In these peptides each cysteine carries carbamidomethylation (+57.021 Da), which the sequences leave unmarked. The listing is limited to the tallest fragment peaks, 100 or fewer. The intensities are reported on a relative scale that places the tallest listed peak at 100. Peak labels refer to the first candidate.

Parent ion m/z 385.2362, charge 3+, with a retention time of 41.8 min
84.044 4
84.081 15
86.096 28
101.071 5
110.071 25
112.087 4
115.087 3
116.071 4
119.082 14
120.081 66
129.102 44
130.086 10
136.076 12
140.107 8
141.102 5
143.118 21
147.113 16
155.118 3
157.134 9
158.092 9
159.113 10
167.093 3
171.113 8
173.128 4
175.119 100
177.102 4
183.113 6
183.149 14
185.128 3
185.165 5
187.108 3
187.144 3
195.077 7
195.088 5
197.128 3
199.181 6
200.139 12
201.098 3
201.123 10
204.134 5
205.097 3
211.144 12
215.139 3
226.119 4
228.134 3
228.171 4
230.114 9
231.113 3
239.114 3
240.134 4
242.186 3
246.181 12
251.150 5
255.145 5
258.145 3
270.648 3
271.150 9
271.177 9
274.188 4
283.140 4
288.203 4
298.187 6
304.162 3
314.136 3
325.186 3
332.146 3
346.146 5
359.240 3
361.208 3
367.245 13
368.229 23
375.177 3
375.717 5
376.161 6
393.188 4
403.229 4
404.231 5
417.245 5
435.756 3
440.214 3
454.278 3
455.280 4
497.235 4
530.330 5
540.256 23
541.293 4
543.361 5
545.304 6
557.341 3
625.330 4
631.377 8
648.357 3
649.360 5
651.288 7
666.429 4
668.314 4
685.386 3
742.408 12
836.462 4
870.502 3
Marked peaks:
147.113 y1
246.181 y2
361.208 y3
685.386 y6
742.408 y7
870.502 y8
435.756 y8(2+)
171.113 b2
129.102 y1-H2O
130.086 y1-NH3
228.171 y2-H2O
143.118 a2
84.044 imm(Q-NH3)
84.081 imm(K-NH3)
86.096 imm(L/I)
101.071 imm(Q)
Interpretation: VALKGPQVDVK
Conf.: high, 90%
Could also be: none in contention
Theoretical neutral mass: 1152.6867 Da | Intensity explained: 23% | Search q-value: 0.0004 | Protein match: Protein AHNAK2 (AHNAK2, Q8IVF2) | Neutral mass: 1152.687 Da | Order not shown by the fragments: V1-A2, P6-V8

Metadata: Organisms in this study: Escherichia coli and Homo sapiens. Recorded for this sample: strain: A549; material: cells; treatment: no fixation; dose: 1 mM labeling reagent; time: 30 min labeling; medium: Ham's F-12K with 10% FBS. The sample was digested using trypsin. Data were collected with HCD fragmentation on Orbitrap Eclipse.